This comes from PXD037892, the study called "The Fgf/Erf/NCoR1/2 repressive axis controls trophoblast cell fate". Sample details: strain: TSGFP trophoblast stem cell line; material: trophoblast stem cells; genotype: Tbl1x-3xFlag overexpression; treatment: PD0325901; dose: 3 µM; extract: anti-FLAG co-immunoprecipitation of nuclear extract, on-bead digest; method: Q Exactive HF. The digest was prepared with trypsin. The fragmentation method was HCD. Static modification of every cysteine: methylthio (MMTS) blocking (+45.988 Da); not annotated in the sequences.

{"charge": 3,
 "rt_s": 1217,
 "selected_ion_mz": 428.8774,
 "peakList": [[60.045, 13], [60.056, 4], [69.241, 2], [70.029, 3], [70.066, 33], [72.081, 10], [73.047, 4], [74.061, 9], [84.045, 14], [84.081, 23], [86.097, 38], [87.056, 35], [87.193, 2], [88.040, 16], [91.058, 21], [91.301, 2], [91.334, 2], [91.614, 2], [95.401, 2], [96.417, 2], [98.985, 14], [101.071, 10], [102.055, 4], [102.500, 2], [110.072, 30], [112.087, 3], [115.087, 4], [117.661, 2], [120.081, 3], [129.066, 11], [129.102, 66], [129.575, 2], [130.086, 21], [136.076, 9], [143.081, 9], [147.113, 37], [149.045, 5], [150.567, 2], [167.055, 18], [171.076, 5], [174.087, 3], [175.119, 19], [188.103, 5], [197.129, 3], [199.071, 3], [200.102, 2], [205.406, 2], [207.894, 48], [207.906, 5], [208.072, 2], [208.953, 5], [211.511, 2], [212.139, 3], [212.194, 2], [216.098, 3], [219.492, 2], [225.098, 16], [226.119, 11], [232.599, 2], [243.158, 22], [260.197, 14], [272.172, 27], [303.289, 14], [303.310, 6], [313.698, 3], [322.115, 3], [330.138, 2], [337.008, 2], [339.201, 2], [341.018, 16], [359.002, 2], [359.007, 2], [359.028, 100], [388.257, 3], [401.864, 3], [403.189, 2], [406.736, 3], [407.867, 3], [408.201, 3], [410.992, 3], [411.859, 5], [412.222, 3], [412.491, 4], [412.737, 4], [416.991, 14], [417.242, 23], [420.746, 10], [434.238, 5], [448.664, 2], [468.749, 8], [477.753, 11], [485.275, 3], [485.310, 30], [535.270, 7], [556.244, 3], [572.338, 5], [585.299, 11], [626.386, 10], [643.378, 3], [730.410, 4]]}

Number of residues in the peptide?
A total of 12 residues.

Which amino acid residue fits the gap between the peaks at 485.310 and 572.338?
The spacing comes out at 87.028. That corresponds to serine (S), residue mass 87.032.

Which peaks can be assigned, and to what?
147.113 [y1 +K] | 74.061 [y1++] | 260.197 [y2 +L] | 388.257 [y3 +Q] | 485.310 [y4 +P] | 243.158 [y4++] | 572.338 [y5 +S] | 643.378 [y6 +A] | 730.410 [y7 +S] | 434.238 [y8++ +H] | 477.753 [y9++ +S] | 535.270 [y10++ +D] | 216.098 [b2 +NT] | 129.102 [y1-H2O] | 130.086 [y1-NH3] | 468.749 [y9-H2O++] | 199.071 [b2-NH3] | 87.056 [a1] | 188.103 [a2] | 339.201 [PQL internal] | 60.045 [immonium S] | 70.066 [immonium P] | 84.045 [immonium Q-NH3] | 84.081 [immonium K-NH3] | 86.097 [immonium L/I] | 88.040 [immonium D] | 101.071 [immonium Q] | 110.072 [immonium H]

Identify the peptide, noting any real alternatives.
* NTDSHSASPQLK (prob. 99%)